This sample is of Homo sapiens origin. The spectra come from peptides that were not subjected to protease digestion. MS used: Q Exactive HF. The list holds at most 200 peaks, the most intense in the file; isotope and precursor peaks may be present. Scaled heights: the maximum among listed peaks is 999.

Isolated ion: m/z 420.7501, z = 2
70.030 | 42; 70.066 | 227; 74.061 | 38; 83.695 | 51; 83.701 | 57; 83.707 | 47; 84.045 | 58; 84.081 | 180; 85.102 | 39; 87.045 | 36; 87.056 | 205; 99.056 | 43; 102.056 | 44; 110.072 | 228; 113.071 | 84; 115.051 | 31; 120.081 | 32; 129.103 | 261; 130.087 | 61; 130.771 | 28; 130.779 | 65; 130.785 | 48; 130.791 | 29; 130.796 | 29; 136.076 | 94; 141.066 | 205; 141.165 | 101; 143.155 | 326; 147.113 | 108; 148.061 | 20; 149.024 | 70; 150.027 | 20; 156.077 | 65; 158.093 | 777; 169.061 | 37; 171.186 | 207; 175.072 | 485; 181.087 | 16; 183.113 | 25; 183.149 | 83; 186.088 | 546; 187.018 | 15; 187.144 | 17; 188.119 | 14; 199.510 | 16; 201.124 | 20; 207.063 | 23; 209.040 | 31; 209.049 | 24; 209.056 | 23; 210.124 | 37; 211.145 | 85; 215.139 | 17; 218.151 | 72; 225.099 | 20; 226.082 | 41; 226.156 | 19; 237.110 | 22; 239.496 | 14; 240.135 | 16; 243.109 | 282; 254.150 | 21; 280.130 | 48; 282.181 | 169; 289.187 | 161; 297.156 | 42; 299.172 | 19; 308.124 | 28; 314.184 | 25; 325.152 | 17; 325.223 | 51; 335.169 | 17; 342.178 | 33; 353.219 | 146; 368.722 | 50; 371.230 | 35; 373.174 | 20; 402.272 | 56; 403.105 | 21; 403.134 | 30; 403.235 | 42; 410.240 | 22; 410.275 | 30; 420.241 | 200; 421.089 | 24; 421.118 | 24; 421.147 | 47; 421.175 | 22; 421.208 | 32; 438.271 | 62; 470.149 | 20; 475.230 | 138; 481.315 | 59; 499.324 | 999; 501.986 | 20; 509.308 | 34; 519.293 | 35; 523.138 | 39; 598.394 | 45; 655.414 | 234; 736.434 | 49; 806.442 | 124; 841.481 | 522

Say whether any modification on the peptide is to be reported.
Negative.

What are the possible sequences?
NAGVPLAAK
Est. probability: 99%
Other possibilities: none close

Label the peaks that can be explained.
immonium P at 70.066, immonium K-NH3 at 84.081, a(1) at 87.056, y(1)-H2O at 129.103, y(1)-NH3 at 130.087, y(1) at 147.113, a(2) at 158.093, b(2)-NH3 at 169.061, int PL-CO at 183.149, b(2) at 186.088, y(2)-NH3 at 201.124, int PL at 211.145, y(2) at 218.151, b(3)-H2O at 225.099, b(3)-NH3 at 226.082, b(3) at 243.109, int GVP at 254.150, int PLA at 282.181, y(3) at 289.187, a(4) at 314.184, b(4)-NH3 at 325.152, b(4) at 342.178, int PLAA at 353.219, y(4) at 402.272, y(5) at 499.324, y(6) at 598.394, y(7) at 655.414

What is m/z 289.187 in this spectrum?
Assignment for m/z 289.187: y(3), i.e. the last 3 residues (AAK), charge 1+.